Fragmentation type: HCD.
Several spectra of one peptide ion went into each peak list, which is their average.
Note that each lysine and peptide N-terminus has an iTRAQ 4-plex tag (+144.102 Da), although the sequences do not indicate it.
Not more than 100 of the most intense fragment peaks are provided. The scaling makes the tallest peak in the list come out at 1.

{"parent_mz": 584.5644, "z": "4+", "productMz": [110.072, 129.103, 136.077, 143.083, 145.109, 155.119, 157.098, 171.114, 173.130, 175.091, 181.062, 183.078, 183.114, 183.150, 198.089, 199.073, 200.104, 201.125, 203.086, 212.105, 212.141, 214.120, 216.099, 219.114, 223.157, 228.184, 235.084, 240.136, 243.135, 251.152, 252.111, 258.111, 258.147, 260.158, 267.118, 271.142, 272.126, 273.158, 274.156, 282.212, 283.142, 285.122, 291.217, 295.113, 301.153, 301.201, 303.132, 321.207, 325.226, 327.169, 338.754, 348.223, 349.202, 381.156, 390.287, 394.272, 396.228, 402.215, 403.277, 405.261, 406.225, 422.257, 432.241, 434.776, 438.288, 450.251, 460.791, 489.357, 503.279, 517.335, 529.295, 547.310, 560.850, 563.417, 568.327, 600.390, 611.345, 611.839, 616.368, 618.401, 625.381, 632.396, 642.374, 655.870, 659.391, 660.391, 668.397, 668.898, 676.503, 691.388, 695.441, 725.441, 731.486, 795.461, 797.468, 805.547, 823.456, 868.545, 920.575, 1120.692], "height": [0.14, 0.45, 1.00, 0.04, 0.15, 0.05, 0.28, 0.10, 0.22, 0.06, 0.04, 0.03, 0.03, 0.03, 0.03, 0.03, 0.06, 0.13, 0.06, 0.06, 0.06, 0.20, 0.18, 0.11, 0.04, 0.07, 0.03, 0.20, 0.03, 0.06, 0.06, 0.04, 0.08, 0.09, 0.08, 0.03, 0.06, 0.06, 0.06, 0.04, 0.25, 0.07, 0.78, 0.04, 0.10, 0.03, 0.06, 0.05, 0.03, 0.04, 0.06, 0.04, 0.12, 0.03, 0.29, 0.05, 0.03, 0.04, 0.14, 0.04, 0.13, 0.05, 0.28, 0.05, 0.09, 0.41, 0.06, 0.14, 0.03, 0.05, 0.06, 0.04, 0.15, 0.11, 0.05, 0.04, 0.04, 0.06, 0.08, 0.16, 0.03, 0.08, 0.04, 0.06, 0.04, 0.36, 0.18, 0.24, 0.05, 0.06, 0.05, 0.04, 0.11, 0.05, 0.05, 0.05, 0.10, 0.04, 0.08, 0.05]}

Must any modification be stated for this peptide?
No, none.

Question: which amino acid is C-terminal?
Lysine (K)

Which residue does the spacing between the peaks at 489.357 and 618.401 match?
Between the peaks lies a gap of 129.044, matching glutamate (E), for which the residue mass is 129.043.

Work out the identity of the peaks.
- y1 +K, 291.217
- y2 +V, 390.287
- y3 +V, 489.357
- y4 +E, 618.401
- y5 +L, 731.486
- y6 +H, 868.545
- y6²⁺, 434.776
- y10²⁺, 655.870
- y11²⁺ +A, 691.388
- b2 +GF, 349.202
- b3 +T, 450.251
- b4 +P, 547.310
- b5 +L, 660.391
- b6 +Y, 823.456
- y4-H2O, 600.390
- y9-H2O²⁺, 611.345
- y9-NH3²⁺, 611.839
- b3-H2O, 432.241
- b4-H2O, 529.295
- b5-H2O, 642.374
- a2, 321.207
- a3, 422.257
- a5, 632.396
- a6, 795.461
- int AA, 143.083
- int MA-CO, 175.091
- int AQ, 200.104
- int MA, 203.086
- int HL-CO, 223.157
- int LE, 243.135
- int HL, 251.152
- int NH, 252.111
- int QE, 258.111
- int YM-CO, 267.118
- int AAQ, 271.142
- int YM, 295.113
- int ENH, 381.156
- imm(H), 110.072
- imm(Y), 136.077
- whole tag, 145.109

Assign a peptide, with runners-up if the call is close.
  GFTPLYMAAQENHLEVVK, 99%

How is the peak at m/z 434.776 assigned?
You are looking at y6²⁺ at m/z 434.776, which corresponds to the last 6 residues (HLEVVK), charge 2+.

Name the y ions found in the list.
y1, y2, y3, y4, y5, y6, y10 and y11.